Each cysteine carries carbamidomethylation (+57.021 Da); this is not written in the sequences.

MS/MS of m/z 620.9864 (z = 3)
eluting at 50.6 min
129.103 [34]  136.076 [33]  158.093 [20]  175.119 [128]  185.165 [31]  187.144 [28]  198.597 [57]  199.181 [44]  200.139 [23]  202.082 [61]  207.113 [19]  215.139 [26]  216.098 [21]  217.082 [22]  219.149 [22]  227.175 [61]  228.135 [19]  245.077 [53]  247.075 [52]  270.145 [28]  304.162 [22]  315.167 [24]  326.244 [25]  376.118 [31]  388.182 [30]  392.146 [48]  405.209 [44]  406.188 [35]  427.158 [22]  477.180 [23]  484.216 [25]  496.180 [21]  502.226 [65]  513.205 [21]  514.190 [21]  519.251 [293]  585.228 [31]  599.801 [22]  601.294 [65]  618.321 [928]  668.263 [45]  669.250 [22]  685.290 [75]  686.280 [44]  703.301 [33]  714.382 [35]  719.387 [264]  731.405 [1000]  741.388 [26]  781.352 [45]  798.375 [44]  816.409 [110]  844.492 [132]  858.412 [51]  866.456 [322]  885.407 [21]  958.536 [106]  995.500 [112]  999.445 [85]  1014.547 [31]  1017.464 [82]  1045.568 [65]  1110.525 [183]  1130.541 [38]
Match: AGNSNSATLSNIIVNTER
Confidence: very strong, 99%
Modifications: none | Precursor error: +2.0 ppm | Intensity explained: 68% | Bond coverage: 10 of 17 | From protein: OmpA family protein (FUT82_09680, A0AAE6ITW8) | Position in protein: 557-574 | Neutral mass: 1859.937 Da
Assigned peaks: y1-NH3 at 158.09, y1 at 175.12, int TL-CO at 187.14, int II-CO at 199.18, int NI-CO at 200.14, int NS at 202.08, int TL at 215.14, int NT at 216.10, int II at 227.18, int NI at 228.14, y2 at 304.16, int LSN at 315.17, int IIV at 326.24, y3-NH3 at 388.18, y3 at 405.21, b5-NH3 at 427.16, y4-NH3 at 502.23, b6-H2O at 513.21, b6-NH3 at 514.19, y4 at 519.25, b7-NH3 at 585.23, y5-NH3 at 601.29, y5 at 618.32, b8-H2O at 685.29, b8-NH3 at 686.28, b8 at 703.30, y6-NH3 at 714.38, y6 at 731.41, b9-H2O at 798.38, y7 at 844.49, b10-H2O at 885.41, y8 at 958.54, b11-H2O at 999.45, b11 at 1017.46, y9 at 1045.57, b12 at 1130.54

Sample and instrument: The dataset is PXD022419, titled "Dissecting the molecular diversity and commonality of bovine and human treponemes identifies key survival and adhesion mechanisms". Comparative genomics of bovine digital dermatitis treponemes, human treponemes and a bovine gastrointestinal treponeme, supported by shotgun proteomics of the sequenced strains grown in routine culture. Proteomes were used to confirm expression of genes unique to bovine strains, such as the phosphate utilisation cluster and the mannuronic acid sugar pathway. The sample: organism: Treponema phagedenis; material: cell pellet. Digestion enzyme: trypsin. Measured on Q Exactive.